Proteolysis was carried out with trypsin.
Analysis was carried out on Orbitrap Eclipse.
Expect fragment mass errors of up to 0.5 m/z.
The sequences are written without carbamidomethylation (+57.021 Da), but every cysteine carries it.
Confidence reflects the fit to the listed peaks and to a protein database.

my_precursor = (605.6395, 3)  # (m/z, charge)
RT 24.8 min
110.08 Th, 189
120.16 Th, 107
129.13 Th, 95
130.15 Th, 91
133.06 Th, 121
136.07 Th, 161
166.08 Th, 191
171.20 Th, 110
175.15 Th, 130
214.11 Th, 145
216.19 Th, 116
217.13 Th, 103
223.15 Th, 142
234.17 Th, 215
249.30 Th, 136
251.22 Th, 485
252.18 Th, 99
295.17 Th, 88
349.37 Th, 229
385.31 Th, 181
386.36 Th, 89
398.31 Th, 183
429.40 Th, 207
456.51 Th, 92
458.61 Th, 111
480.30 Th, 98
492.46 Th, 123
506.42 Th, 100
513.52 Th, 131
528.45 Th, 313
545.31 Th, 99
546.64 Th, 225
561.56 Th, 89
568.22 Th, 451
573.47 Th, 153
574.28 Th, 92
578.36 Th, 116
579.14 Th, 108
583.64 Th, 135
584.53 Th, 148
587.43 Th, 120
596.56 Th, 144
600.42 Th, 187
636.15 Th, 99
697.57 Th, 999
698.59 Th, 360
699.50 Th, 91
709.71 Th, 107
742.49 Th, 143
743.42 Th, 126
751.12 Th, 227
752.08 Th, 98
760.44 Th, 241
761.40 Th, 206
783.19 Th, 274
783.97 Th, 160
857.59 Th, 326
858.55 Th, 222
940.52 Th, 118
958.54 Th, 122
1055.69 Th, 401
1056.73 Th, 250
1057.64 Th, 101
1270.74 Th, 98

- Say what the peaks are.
  697.57 [y6], 251.22 [b2], 568.22 [y14^3], 1055.69 [y9], 698.59 [y6 iso1], 857.59 [y7], 528.45 [y9^2], 783.19 [y13^2], 1056.73 [y9 iso1], 760.44 [b6], 349.37 [y6^2], 858.55 [y7 iso1], 429.40 [b7^2 or y7^2], 110.08 [imm H], 600.42 [y5], 398.31 [b3], 385.31 [y3], 742.49 [b6-H2O], 223.15 [a2], 513.52 [y4], 175.15 [y1], 958.54 [b8 or y8], 120.16 [imm F], 709.71 [y12^2], 545.31 [b4], 636.15 [y11^2], 1270.74 [y11]

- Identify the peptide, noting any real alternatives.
  LHFM(+15.99)SQPTCPSKPLR, confident, 99%

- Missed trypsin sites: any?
  There are none.

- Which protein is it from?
  S1/P1nuclease (TGME49_240280, A0A125YMH3), residues 81 to 95.

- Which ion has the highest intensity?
  The identity of the m/z 697.57 peak is y6: the last 6 residues (PSKPLR), charge 1+.